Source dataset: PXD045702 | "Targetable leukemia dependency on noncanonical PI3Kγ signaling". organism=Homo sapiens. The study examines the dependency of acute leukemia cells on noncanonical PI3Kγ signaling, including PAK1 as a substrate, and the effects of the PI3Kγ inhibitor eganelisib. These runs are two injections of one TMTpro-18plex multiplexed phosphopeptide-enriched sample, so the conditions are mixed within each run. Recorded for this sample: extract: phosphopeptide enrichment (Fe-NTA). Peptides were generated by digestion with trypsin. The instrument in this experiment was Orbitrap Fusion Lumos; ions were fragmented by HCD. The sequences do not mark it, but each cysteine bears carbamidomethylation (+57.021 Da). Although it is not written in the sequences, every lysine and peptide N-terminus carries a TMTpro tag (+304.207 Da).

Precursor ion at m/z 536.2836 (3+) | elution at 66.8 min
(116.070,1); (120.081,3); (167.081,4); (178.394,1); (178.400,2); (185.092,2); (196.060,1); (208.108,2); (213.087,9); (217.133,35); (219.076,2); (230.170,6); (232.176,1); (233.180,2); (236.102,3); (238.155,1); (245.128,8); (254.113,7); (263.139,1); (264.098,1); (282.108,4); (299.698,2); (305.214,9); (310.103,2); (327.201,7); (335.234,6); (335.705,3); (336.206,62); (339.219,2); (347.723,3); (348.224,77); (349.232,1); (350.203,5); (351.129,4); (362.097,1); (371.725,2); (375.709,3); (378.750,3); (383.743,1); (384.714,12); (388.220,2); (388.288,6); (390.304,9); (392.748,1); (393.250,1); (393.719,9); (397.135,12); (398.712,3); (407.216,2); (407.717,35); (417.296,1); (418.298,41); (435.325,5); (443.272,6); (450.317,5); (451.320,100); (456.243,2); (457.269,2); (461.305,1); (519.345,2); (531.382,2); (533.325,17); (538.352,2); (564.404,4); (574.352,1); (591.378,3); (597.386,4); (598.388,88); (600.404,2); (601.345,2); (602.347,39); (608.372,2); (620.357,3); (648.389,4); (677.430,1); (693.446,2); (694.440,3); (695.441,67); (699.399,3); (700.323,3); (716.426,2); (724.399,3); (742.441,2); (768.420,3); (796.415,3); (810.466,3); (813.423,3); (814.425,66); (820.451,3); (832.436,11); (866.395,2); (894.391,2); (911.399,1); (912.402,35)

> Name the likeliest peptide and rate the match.
* LDS(ph)PDPFK | 0.99

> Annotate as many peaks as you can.
| m/z | ion |
|---|---|
| 120.08 | imm. F |
| 185.09 | PD-CO internal |
| 213.09 | PD internal |
| 217.13 | PF-CO internal |
| 245.13 | PF internal |
| 299.70 | y2^2+ |
| 305.21 | tag ion |
| 348.22 | y3^2+ |
| 390.30 | a1 |
| 418.30 | b1 |
| 451.32 | y1 |
| 533.33 | b2 |
| 598.39 | y2 |
| 602.35 | b3-H3PO4 |
| 677.43 | y3-H2O |
| 695.44 | y3 |
| 699.40 | b4-H3PO4 |
| 700.32 | b3 |
| 810.47 | y4 |
| 814.43 | b5-H3PO4 |
| 894.39 | b5-H2O |
| 912.40 | b5 |

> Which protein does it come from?
Epidermal growth factor receptor substrate 15 (EPS15, P42566), residues 794 to 801.